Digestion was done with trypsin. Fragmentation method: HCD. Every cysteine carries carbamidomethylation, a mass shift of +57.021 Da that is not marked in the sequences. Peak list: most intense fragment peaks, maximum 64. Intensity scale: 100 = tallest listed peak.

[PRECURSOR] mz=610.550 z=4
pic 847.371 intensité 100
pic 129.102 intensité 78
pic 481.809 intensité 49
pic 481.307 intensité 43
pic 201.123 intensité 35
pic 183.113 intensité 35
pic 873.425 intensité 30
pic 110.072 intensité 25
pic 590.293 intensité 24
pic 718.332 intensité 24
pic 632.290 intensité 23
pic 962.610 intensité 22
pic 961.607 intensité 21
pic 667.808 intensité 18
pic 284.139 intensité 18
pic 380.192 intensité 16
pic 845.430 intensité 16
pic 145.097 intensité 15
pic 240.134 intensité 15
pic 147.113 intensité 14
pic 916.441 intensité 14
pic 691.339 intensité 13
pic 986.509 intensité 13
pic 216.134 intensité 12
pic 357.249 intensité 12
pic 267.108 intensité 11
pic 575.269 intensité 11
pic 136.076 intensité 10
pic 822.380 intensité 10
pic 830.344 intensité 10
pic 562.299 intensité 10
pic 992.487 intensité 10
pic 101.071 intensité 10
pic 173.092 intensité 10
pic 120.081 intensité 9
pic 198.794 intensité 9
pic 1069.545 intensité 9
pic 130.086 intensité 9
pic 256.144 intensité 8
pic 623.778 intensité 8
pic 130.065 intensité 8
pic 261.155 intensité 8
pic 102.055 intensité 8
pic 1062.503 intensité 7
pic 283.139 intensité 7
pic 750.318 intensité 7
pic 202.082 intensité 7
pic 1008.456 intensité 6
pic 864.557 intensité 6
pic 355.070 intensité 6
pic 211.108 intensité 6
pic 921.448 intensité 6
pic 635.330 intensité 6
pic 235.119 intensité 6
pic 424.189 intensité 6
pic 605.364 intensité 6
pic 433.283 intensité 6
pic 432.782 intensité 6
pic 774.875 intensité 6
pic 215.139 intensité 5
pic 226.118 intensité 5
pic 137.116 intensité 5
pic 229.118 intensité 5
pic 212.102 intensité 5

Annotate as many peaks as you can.
y(7) = 847.371, y(1)-H2O = 129.102, a(2) = 201.123, b(7)-H2O = 873.425, imm H = 110.072, b(5)-H2O = 590.293, y(13)(2+) = 718.332, y(11)(2+) = 632.290, y(12)(2+) = 667.808, internal PW = 284.139, internal LEH = 380.192, b(15)(2+) = 845.430, internal TA-CO = 145.097, y(1) = 147.113, y(16)(2+) = 916.441, b(8)-H2O = 986.509, internal SK = 216.134, internal EH = 267.108, y(10)(2+) = 575.269, y(7)-NH3 = 830.344, imm Q = 101.071, internal TA = 173.092, y(1)-NH3 = 130.086, internal PW-CO = 256.144, y(11)-NH3(2+) = 623.778, y(2) = 261.155, a(1) = 102.055, y(9) = 1062.503, y(6) = 750.318, internal NS = 202.082, b(2)-H2O = 211.108, internal HP = 235.119, y(7)(2+) = 424.189, y(14)(2+) = 774.875, internal IT = 215.139, b(2) = 229.118

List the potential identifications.
EVLEHPWITANSSKPSNCQNK
Certainty: 99%

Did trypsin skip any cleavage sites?
No.

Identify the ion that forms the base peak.
Assignment for m/z 847.371: y(7), i.e. the last 7 residues (PSNCQNK), charge 1+.

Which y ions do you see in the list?
y1, y2, y6, y7, y9, y10, y11, y12, y13, y14 and y16.